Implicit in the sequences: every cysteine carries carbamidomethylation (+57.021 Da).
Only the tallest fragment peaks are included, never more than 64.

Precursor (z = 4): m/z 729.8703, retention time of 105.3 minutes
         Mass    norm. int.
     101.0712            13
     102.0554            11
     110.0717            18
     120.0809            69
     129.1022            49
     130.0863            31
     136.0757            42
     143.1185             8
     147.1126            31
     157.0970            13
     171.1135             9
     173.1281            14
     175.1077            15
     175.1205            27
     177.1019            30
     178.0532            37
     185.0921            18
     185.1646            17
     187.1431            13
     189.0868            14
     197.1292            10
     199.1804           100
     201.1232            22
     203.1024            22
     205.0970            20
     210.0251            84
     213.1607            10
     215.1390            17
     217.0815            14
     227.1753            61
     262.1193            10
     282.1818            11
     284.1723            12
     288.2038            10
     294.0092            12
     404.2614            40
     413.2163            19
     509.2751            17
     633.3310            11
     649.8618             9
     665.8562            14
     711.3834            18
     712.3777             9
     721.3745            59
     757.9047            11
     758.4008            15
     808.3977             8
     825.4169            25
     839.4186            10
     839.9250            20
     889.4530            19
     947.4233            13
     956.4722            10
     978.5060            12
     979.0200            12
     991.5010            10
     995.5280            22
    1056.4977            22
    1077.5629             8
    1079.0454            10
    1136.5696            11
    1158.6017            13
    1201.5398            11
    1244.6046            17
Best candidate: ILTTSEDSNAQEIKDIYGLNGQIEHK
Conf.: firm, 99%
Chemical formula: C125H202N34O46
Error: +0.3 ppm
Share of listed intensity explained: 41%
Backbone bonds with an ion: 13 of 25
From protein: Lipid droplet-associated hydrolase (LDAH, Q9H6V9)
Species: Homo sapiens
Neutral mass: 2915.452 Da
Order taken from the database: S5-E6, S8-N9, A10-I13, K14-I16, G18-L19, G21-I23
Peak annotations: 101.0712 is Imm-Q | 102.0554 is Imm-E | 110.0717 is Imm-H | 129.1022 is y1-H2O | 130.0863 is y1-NH3 | 136.0757 is Imm-Y | 147.1126 is y1 | 199.1804 is a2 | 227.1753 is b2 | 284.1723 is y2 | 413.2163 is y3 | 509.2751 is y4-NH3 | 711.3834 is y6 | 757.9047 is y13^2+ | 758.4008 is y13^2+ 13C | 808.3977 is y7-NH3 | 825.4169 is y7 | 978.5060 is y17^2+ | 995.5280 is y9 | 1079.0454 is y19^2+ | 1136.5696 is y20^2+ | 1158.6017 is y10 | 1244.6046 is y22^2+

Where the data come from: Organism of origin: Homo sapiens. Conditions of this sample: strain: primary erythroid progenitor (CFU-E) cells; material: whole cell lysate; clinical group: healthy donor; treatment: unstimulated, growth factor deprived; method: label-free LC-MS/MS, Q Exactive. Proteins were proteolysed with trypsin. The data were collected using HCD fragmentation.